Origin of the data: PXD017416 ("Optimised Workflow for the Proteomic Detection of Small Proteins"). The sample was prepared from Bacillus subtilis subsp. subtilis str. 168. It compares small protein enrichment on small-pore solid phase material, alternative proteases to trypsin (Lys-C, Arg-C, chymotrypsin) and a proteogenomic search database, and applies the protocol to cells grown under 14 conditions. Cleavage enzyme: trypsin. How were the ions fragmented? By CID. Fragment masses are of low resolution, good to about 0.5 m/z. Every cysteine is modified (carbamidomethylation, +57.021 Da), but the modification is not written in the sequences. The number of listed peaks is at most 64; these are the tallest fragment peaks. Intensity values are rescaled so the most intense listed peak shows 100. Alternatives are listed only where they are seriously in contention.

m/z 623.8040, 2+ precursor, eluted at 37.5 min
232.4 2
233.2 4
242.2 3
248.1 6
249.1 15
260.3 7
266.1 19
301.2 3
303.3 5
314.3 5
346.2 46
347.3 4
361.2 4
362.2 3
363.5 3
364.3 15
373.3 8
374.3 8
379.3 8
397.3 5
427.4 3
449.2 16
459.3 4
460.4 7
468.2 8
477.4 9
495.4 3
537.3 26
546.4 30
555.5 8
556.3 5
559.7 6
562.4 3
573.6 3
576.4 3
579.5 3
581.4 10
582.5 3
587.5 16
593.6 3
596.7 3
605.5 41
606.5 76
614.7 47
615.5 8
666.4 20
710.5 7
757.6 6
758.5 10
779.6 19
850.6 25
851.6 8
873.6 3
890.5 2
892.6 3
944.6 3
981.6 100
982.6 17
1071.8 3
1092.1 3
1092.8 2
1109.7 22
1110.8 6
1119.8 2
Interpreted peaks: {"303.3": "y(3)", "374.3": "y(4)", "537.3": "y(5)", "666.4": "y(6)", "779.6": "y(7)", "850.6": "y(8)", "981.6": "y(9)", "1109.7": "y(10)", "555.5": "y(10)++", "266.1": "b(2)", "397.3": "b(3)", "468.2": "b(4)", "581.4": "b(5)", "710.5": "b(6)", "873.6": "b(7)", "944.6": "b(8)", "546.4": "y(10)-H2O++", "248.1": "b(2)-H2O", "249.1": "b(2)-NH3", "379.3": "b(3)-H2O", "614.7": "parent-H2O++", "582.5": "b(5) iso1", "851.6": "y(8) iso1", "982.6": "y(9) iso1", "1110.8": "y(10) iso1"}
Interpretation: HQMALEYAAGR
Confidence in the match: 99%
Runners-up: none found
Mods: none
Cleavages seen: 8 of 10
Protein: Isochorismatase (dhbB, P45743)
Location: 186-196
Taxon: Bacillus subtilis
Precursor neutral mass: 1245.593 Da